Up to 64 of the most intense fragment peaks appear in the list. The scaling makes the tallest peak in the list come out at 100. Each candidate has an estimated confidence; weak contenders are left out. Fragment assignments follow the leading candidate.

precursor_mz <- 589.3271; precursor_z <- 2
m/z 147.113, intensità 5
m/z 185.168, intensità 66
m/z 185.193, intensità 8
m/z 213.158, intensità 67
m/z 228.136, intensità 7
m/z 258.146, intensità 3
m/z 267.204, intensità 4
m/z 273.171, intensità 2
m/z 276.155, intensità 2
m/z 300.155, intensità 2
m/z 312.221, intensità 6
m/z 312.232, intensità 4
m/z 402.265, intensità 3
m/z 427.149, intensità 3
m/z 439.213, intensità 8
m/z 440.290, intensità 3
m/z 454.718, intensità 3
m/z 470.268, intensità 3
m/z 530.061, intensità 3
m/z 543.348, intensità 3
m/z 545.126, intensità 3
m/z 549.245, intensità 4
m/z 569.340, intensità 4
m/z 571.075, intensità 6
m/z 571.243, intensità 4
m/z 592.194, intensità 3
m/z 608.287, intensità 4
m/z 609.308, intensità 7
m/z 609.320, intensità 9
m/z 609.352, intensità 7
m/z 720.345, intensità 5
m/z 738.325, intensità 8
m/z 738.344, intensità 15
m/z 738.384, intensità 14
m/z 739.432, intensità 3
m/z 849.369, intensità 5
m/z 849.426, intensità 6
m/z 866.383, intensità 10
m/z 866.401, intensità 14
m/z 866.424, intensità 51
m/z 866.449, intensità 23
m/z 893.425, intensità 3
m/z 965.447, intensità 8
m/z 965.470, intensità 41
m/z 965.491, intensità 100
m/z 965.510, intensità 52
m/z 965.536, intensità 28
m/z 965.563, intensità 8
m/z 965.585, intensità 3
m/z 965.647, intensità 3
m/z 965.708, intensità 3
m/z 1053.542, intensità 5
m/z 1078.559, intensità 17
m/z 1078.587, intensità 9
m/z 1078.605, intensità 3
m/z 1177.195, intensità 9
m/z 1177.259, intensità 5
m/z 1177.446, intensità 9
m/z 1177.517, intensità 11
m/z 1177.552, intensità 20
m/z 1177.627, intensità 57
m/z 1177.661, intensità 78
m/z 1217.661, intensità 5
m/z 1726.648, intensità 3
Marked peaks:
mz,ion
147.11,y1
276.16,y2
439.21,y3
609.32,y5
866.42,y7
965.49,y8
1078.59,y9
213.16,b2
312.23,b3
440.29,b4
569.34,b5
739.43,b7
258.15,y2-H2O
720.35,y6-H2O
185.17,a2
300.16,internal EGI
Peptide call: VIVQEGIYEK 0.99
Modifications: none
Elemental formula: C54H88N12O17
Explained intensity: 38%
Bonds covered: 8 of 9
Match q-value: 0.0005
Protein's organism: Gossypium hirsutum

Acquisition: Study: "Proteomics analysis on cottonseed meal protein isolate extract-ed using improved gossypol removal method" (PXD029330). Sample: Gossypium hirsutum. The sample: material: cottonseed meal protein isolate; treatment: gossypol removal (phosphoric acid in ethanol). The protease here was trypsin. The instrument was TripleTOF 6600.